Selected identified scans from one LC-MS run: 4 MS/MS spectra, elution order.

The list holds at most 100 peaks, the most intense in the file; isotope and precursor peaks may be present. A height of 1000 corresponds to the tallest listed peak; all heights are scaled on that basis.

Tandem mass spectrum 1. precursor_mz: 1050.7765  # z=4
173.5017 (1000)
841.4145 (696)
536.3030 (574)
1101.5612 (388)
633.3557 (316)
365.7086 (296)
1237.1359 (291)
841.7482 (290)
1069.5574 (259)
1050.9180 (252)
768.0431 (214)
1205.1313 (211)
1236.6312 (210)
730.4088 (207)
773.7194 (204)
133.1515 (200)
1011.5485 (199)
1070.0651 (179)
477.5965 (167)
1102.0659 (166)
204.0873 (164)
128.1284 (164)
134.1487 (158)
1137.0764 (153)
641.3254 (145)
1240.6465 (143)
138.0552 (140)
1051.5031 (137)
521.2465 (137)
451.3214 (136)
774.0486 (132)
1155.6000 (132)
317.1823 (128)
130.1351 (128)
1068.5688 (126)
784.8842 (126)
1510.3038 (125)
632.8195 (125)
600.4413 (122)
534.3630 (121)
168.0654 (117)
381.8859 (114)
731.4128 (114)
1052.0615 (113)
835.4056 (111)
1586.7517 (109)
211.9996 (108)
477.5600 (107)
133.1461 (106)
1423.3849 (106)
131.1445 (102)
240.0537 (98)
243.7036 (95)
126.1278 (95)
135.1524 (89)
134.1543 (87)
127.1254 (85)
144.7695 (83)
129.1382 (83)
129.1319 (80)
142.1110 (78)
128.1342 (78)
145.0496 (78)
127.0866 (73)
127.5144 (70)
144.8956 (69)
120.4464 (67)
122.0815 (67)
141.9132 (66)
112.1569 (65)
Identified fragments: 451.3214 [y1], 1101.5612 [y19^2], 1137.0764 [y20^2], 1236.6312 [y23^2], 536.3030 [b3], 633.3557 [b4], 730.4088 [b5], 1011.5485 [b8], 1068.5688 [b9], 1155.6000 [b10], 534.3630 [y2-CH4SO], 521.2465 [internal PASQH], 126.1278 [tag reporter], 127.1254 [tag reporter], 128.1284 [tag reporter], 128.1342 [tag reporter], 129.1319 [tag reporter], 129.1382 [tag reporter], 130.1351 [tag reporter], 131.1445 [tag reporter], 133.1461 [tag reporter], 133.1515 [tag reporter], 134.1487 [tag reporter], 134.1543 [tag reporter], 135.1524 [tag reporter], 731.4128 [b5 M+1], 1102.0659 [y19^2 M+1], 1237.1359 [y23^2 M+1]
Potential peptides:
1. [+304.2071]-SSGPPPPSGSSGSEAAAGAAAPASQHPATGTGAVQTEAM[+15.9949]K[+304.2071], good, 90%
Chemical formula: C163[13C]14H285N47[15N]4O64S
Mass error: +2.0 ppm
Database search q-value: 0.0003

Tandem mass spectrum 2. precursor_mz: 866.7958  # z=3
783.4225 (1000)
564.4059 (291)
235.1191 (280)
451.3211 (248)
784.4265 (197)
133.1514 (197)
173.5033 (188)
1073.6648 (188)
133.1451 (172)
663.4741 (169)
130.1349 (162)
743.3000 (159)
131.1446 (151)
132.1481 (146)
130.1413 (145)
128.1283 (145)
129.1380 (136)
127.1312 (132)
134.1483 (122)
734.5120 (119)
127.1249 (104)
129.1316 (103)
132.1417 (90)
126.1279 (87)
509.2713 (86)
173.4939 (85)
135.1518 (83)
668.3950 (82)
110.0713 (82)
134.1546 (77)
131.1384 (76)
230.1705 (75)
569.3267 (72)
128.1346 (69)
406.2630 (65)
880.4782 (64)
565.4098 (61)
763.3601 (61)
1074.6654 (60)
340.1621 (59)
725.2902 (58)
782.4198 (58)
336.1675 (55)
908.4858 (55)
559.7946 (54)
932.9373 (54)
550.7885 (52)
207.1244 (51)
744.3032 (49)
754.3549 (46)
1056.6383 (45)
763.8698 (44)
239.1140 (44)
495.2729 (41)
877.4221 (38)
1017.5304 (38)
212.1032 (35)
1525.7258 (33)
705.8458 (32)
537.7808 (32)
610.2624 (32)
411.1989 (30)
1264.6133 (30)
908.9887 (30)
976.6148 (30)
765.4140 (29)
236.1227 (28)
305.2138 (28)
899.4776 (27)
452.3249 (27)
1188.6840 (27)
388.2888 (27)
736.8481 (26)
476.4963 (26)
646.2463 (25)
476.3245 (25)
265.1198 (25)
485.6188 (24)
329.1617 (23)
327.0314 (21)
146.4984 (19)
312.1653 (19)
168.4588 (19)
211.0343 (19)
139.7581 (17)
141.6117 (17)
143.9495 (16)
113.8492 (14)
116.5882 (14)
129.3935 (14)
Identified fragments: 451.3211 [y1], 564.4059 [y2], 663.4741 [y3], 734.5120 [y4], 976.6148 [y6], 1073.6648 [y7], 1188.6840 [y8], 908.4858 [y13^2], 406.2630 [b1], 569.3267 [b2], 668.3950 [b3], 783.4225 [b4], 880.4782 [b5], 1017.5304 [b6], 509.2713 [b6^2], 559.7946 [b7^2], 705.8458 [b9^2], 1525.7258 [b10], 763.3601 [b10^2], 932.9373 [b13^2], 1056.6383 [y7-NH3], 782.4198 [y11-H2O^2], 899.4776 [y13-H2O^2], 765.4140 [b4-H2O], 550.7885 [b7-H2O^2], 754.3549 [b10-H2O^2], 207.1244 [internal PH-CO], 212.1032 [internal PN], 235.1191 [internal PH], 239.1140 [internal HT], 265.1198 [internal TY], 336.1675 [internal PHT], 340.1621 [internal PNQ], 411.1989 [internal PNQA], 743.3000 [internal PHTYED], 110.0713 [H immonium], 305.2138 [tag ion], 126.1279 [tag reporter], 127.1249 [tag reporter], 127.1312 [tag reporter], 128.1283 [tag reporter], 128.1346 [tag reporter], 129.1316 [tag reporter], 129.1380 [tag reporter], 130.1349 [tag reporter], 130.1413 [tag reporter], 131.1384 [tag reporter], 131.1446 [tag reporter], 132.1417 [tag reporter], 132.1481 [tag reporter], 133.1451 [tag reporter], 133.1514 [tag reporter], 134.1483 [tag reporter], 134.1546 [tag reporter], 135.1518 [tag reporter], 236.1227 [internal PH M+1], 452.3249 [y1 M+1], 565.4098 [y2 M+1], 744.3032 [internal PHTYED M+1], 784.4265 [b4 M+1], 908.9887 [y13^2 M+1], 1074.6654 [y7 M+1]
Potential peptides:
1. [+304.2071]-TYVDPHTYEDPNQAVLK[+304.2071], firm, 99%
Chemical formula: C105[13C]14H182N24[15N]4O36
Mass error: +1.3 ppm
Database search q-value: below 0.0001
Protein: Ephrin type-A receptor 2 (Epha2, Q03145)

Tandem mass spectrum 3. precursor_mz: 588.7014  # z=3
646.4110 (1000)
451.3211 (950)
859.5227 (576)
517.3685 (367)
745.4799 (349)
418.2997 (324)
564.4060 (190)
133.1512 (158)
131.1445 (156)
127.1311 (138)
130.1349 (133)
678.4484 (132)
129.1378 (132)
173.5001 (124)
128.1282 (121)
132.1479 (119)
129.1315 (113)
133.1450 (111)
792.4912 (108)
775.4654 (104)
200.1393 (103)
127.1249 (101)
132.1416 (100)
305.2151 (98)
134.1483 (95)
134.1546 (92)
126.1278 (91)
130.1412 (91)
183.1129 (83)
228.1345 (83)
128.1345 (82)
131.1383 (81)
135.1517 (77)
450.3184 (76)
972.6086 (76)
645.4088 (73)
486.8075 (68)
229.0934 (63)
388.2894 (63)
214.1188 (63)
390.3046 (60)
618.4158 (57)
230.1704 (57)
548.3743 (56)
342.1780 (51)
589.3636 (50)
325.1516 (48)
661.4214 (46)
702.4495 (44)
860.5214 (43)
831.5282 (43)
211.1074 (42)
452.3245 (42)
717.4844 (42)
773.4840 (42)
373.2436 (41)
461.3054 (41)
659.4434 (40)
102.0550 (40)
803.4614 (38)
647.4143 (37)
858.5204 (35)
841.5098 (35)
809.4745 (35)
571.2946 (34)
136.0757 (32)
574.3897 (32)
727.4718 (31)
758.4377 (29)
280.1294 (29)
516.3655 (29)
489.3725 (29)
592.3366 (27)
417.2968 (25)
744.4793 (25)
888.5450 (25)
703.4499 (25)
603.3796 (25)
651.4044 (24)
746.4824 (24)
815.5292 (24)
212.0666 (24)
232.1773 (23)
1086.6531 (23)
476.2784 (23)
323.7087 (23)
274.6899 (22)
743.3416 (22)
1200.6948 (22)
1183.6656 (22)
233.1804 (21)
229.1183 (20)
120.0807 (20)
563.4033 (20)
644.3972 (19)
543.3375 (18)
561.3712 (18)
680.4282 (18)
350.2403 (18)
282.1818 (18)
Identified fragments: 451.3211 [y1], 564.4060 [y2], 678.4484 [y3], 792.4912 [y4], 418.2997 [b1], 517.3685 [b2], 646.4110 [b3], 745.4799 [b4], 859.5227 [b5], 972.6086 [b6], 1086.6531 [b7], 1200.6948 [b8], 661.4214 [y3-NH3], 775.4654 [y4-NH3], 888.5450 [y5-NH3], 727.4718 [b4-H2O], 841.5098 [b5-H2O], 1183.6656 [b8-NH3], 390.3046 [a1], 489.3725 [a2], 618.4158 [a3], 717.4844 [a4], 831.5282 [a5], 200.1393 [internal NL-CO], 211.1074 [internal VE-H2O], 214.1188 [internal VN], 228.1345 [internal NL], 229.0934 [internal NN], 229.1183 [internal VE], 342.1780 [internal NLN], 102.0550 [E immonium], 305.2151 [tag ion], 126.1278 [tag reporter], 127.1249 [tag reporter], 127.1311 [tag reporter], 128.1282 [tag reporter], 128.1345 [tag reporter], 129.1315 [tag reporter], 129.1378 [tag reporter], 130.1349 [tag reporter], 130.1412 [tag reporter], 131.1383 [tag reporter], 131.1445 [tag reporter], 132.1416 [tag reporter], 132.1479 [tag reporter], 133.1450 [tag reporter], 133.1512 [tag reporter], 134.1483 [tag reporter], 134.1546 [tag reporter], 135.1517 [tag reporter], 452.3245 [y1 M+1], 647.4143 [b3 M+1], 746.4824 [b4 M+1], 860.5214 [b5 M+1]
Potential peptides:
1. [+304.2071]-LVEVNLNNIK[+304.2071], firm, 99%
Chemical formula: C67[13C]14H140N16[15N]4O22
Mass error: +1.2 ppm
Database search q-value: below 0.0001
Protein: Tropomodulin-3 (Tmod3, Q9JHJ0)

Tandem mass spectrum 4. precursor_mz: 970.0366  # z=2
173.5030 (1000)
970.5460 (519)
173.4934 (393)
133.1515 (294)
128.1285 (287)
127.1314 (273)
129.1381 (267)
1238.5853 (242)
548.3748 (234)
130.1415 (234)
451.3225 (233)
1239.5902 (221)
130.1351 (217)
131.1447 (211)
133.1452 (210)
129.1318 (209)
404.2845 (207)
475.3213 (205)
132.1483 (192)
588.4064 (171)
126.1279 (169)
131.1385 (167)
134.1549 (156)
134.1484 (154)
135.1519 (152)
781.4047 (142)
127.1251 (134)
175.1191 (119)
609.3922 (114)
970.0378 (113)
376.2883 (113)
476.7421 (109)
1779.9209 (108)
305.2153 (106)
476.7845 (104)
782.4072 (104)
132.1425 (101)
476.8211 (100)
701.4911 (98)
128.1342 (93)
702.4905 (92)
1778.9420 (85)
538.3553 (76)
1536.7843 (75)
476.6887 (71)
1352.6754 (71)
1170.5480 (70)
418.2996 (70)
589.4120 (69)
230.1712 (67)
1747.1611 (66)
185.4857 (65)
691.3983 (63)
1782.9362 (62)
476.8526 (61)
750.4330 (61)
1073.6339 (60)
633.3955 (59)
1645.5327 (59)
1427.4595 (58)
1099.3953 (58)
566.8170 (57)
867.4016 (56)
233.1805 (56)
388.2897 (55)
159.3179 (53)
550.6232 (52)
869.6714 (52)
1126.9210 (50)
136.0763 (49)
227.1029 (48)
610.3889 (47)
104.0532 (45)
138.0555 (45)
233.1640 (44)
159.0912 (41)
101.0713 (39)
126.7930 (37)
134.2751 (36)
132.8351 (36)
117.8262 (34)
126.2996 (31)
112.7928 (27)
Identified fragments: 175.1191 [y1], 781.4047 [y6], 1238.5853 [y11], 404.2845 [b1], 475.3213 [b2], 588.4064 [b3], 701.4911 [b4], 376.2883 [a1], 970.0378 [precursor^2], 305.2153 [tag ion], 126.1279 [tag reporter], 127.1251 [tag reporter], 127.1314 [tag reporter], 128.1285 [tag reporter], 128.1342 [tag reporter], 129.1318 [tag reporter], 129.1381 [tag reporter], 130.1351 [tag reporter], 130.1415 [tag reporter], 131.1385 [tag reporter], 131.1447 [tag reporter], 132.1425 [tag reporter], 132.1483 [tag reporter], 133.1452 [tag reporter], 133.1515 [tag reporter], 134.1484 [tag reporter], 134.1549 [tag reporter], 135.1519 [tag reporter], 589.4120 [b3 M+1], 782.4072 [y6 M+1], 1239.5902 [y11 M+1]
Potential peptides:
1. [+304.2071]-VALLPSSADVSC[+57.0215]LFR, good, 90%
Chemical formula: C80[13C]7H144N20[15N]2O25S
Mass error: +0.9 ppm
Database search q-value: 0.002
Protein: Protein WWC2 (Wwc2, Q6NXJ0)

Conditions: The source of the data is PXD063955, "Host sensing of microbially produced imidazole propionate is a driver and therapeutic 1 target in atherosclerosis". Sample source (organism): Mus musculus. Cells lysed in 2% SDS/TCEP buffer with protease and phosphatase inhibitors, boiled, clarified; protein digested and analysed by LC-MS/MS on an Orbitrap Fusion, likely isobaric-labelled multiplexes with peptide fractions. The enzyme used for digestion was trypsin. For these measurements the instrument was Orbitrap Fusion and fragmentation was done by HCD.